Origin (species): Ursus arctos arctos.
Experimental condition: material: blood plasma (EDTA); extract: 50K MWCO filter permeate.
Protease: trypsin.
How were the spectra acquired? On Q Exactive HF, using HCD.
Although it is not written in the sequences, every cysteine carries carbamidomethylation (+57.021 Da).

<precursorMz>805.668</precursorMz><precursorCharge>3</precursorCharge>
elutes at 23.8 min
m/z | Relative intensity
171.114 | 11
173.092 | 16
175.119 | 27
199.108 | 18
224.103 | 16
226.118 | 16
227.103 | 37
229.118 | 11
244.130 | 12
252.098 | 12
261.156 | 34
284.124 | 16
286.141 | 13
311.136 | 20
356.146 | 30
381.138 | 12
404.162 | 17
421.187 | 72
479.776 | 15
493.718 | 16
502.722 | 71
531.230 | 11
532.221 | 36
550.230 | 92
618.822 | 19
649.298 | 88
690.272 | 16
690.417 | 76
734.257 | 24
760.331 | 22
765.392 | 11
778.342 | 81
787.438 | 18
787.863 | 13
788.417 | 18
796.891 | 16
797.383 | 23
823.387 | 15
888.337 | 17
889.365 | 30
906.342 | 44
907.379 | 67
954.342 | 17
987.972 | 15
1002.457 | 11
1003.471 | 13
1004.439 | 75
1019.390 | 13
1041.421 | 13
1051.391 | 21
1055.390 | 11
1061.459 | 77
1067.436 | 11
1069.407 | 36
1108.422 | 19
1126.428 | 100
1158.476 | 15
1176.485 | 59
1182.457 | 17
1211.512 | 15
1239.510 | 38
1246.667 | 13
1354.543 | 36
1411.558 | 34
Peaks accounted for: 171.114 (internal GL), 173.092 (b2+), 199.108 (internal PE-CO), 227.103 (internal PE), 229.118 (internal LD), 244.130 (y2-NH3+), 261.156 (y2+), 284.124 (internal GPE), 286.141 (internal GLD), 356.146 (internal PEE), 404.162 (y3-NH3+), 421.187 (y3+), 493.718 (y8-H2O++), 502.722 (y8++), 531.230 (y9++), 532.221 (y4-H2O+), 550.230 (y4+), 649.298 (y5+), 690.272 (b6+), 760.331 (y6-H2O+), 778.342 (y6+), 888.337 (b8-H2O+), 889.365 (y7-H2O+), 906.342 (b8+), 907.379 (y7+), 1004.439 (y8+), 1051.391 (b9-H2O+), 1061.459 (y9+), 1069.407 (b9+), 1108.422 (b10-H2O+), 1126.428 (b10+), 1158.476 (y10-H2O+), 1176.485 (y10+), 1211.512 (a11+), 1239.510 (b11+), 1354.543 (b12+), 1411.558 (b13+)
Leading candidate: ATYGCHDTYGLDGPEEVECNK (confident, 99%)
Mods: only the fixed ones; Elemental formula: C100H147N27O39S2; Monoisotopic mass: 2413.9791 Da; Neutral mass: 2413.982 Da; Order not shown by the fragments: A1-T2, Y3-H6, D7-T8, N20-K21